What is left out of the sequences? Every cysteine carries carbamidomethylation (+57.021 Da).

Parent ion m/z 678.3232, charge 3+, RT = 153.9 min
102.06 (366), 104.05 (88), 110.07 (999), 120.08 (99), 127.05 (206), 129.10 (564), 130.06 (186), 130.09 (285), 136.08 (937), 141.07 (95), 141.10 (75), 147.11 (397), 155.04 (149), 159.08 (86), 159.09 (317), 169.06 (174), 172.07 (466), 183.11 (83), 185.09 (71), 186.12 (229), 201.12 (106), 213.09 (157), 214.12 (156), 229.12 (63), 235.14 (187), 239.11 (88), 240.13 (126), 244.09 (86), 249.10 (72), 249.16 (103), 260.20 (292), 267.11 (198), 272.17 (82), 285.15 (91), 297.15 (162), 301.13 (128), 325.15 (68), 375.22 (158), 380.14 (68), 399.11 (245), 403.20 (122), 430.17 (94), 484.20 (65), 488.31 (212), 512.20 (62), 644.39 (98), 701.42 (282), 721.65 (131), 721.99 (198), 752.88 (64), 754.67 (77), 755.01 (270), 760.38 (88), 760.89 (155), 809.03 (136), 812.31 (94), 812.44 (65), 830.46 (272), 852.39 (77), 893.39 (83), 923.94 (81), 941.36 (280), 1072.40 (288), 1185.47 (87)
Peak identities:
147.11  y1
260.20  y2
375.22  y3
488.31  y4
644.39  y6
701.42  y7
830.46  y8
923.94  y16++
129.10  y1-H2O
130.09  y1-NH3
812.44  y8-H2O
169.06  b2-H2O
399.11  b4-H2O
512.20  b5-H2O
812.31  b7-H2O
941.36  b8-H2O
1072.40  b9-H2O
1185.47  b10-H2O
102.06  a1
159.08  a2
201.12  int(DL-CO)
214.12  int(GGV)
229.12  int(DL)
239.11  int(HE-CO)
244.09  int(EGG)
249.10  int(HE-H2O)
267.11  int(HE)
301.13  int(YH)
430.17  int(YHE)
104.05  imm. M
110.07  imm. H
136.08  imm. Y
Putative IDs:
#1 EGN(deam)DLYHEMIEGGVIDLK: probable, 90%
Monoisotopic mass: 2031.9459 Da | Mass error: +0.9 ppm | Matched intensity: 62% | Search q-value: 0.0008 | Protein's organism: Brugia malayi | Precursor neutral mass: 2031.948 Da | Residues whose order the peaks leave open: E1-G2, N3-I10, G13-V14

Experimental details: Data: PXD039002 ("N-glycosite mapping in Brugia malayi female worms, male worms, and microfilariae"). The material is from Brugia malayi. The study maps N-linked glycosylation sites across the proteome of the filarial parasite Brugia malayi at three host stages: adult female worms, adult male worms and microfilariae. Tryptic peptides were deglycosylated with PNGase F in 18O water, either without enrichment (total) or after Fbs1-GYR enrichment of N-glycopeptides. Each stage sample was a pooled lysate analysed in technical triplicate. The digestion used trypsin. The peptides were measured on Q Exactive.